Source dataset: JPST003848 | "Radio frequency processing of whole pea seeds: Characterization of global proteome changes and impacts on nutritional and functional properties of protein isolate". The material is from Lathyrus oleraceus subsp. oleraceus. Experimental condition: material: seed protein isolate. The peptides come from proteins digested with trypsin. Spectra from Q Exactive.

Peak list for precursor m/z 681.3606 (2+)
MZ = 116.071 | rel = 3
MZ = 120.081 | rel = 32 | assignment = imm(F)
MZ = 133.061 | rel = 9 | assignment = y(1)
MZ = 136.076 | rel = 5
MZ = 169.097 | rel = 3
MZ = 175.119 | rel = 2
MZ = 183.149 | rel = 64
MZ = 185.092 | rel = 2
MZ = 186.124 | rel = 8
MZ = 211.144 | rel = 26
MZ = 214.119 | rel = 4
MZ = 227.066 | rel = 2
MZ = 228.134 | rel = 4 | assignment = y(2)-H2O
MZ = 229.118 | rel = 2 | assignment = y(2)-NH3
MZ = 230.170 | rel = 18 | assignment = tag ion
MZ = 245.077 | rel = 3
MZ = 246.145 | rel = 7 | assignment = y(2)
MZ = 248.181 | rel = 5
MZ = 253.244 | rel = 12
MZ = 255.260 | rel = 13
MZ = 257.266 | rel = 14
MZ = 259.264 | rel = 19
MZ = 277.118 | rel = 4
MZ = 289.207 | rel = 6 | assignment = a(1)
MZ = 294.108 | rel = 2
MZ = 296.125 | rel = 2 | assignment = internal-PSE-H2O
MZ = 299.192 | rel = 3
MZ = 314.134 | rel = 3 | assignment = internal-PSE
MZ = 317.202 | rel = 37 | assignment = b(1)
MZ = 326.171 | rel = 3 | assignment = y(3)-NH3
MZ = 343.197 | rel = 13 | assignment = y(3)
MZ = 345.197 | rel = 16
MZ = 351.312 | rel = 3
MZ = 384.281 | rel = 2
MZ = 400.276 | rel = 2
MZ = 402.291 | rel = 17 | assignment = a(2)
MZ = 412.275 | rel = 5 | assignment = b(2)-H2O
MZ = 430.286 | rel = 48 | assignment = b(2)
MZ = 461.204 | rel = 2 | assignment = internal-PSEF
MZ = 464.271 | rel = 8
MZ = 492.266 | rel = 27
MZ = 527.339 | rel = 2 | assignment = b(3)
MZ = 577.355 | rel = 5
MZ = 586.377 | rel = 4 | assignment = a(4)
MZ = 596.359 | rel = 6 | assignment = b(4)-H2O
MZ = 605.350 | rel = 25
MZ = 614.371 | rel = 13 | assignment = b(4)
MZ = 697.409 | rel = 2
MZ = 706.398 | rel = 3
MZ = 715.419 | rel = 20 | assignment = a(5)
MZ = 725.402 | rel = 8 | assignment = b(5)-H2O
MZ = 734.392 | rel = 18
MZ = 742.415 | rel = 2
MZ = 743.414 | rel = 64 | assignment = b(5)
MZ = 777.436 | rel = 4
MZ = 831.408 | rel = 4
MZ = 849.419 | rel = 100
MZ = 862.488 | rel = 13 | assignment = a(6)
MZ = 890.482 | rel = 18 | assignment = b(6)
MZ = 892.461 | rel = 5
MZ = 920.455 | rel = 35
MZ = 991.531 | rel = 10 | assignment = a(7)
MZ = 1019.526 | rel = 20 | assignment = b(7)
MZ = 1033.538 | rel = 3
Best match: (+229.16)-SLPSEFEPIN
Conf.: 0.99
Mods: a TMT 6/10/11-plex tag on the N-terminus | Explained intensity: 46%